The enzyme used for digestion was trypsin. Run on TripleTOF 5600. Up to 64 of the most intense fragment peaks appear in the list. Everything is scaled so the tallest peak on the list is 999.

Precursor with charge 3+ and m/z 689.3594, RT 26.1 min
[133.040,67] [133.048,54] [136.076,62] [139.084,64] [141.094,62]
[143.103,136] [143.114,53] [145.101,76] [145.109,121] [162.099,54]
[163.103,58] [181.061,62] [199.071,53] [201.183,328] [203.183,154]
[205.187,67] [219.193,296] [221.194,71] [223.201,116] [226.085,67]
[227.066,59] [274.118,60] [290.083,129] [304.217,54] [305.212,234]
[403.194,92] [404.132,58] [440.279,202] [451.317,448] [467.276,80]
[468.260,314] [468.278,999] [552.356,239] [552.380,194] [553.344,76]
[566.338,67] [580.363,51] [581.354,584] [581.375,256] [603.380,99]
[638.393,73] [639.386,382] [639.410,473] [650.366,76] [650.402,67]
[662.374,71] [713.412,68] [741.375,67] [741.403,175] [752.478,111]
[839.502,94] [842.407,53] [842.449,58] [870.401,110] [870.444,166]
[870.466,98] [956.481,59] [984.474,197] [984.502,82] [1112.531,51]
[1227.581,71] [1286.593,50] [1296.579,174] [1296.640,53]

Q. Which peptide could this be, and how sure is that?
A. (+304.21)-YIC(+57.02)ENQDSISTK(+304.21) (99%)

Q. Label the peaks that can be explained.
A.
- 136.076: Imm-Y
- 305.212: whole tag
- 440.279: a1
- 451.317: y1
- 468.278: b1
- 552.356: y2
- 581.354: b2
- 639.410: y3
- 741.403: b3
- 752.478: y4
- 839.502: y5
- 870.444: b4
- 956.481: a5
- 984.474: b5
- 1112.531: b6
- 1227.581: b7
- 1296.579: b8-H2O